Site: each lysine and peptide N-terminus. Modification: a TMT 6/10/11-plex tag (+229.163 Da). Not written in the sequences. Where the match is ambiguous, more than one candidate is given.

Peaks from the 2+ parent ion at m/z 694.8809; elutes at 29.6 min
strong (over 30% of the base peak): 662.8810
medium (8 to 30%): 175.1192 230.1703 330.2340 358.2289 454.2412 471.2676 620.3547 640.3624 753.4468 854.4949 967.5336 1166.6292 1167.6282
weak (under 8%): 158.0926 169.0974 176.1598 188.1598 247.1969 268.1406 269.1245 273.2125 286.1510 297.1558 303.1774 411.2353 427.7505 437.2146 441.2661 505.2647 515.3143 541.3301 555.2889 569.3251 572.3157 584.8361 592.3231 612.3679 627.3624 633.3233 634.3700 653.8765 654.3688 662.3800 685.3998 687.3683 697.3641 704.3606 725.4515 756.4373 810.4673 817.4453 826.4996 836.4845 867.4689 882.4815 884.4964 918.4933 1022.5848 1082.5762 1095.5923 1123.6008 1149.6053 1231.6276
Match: QM[Oxidation]QALTPAQR (99%)
Mods: oxidation on M2
Formula: C55[13C]4H102N17[15N]O18S
Theoretical neutral mass: 1387.7445 Da
Mass error: +2.0 ppm
Share of listed intensity explained: 69%
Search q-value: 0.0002
Species: Drosophila melanogaster
Identified fragments: 158.0926: y1-17, 175.1192: y1, 230.1703: intact tag, 286.1510: y2-17, 297.1558: PAQ internal, 303.1774: y2, 330.2340: a1, 358.2289: b1, 441.2661: b2-64, 454.2412: y4-17, 471.2676: y4, 505.2647: b2, 555.2889: y5-17, 569.3251: b3-64, 572.3157: y5, 633.3233: b3, 640.3624: b4-64, 662.8810: parent-64^2+, 685.3998: y6, 704.3606: b4, 753.4468: b5-64, 756.4373: y7, 817.4453: b5, 854.4949: b6-64, 867.4689: y8-17, 884.4964: y8, 918.4933: b6, 967.5336: y9-64, 1022.5848: b8-64

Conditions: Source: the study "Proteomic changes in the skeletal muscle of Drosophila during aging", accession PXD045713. Organism of origin: Drosophila melanogaster. The sample: run type: fraction series; strain: w1118; material: thorax (skeletal muscle), male; mixed conditions: age 1 week and 8 weeks; fraction: 9. The enzyme used for digestion was trypsin. Tandem mass spectra were obtained on Orbitrap Fusion by means of HCD fragmentation.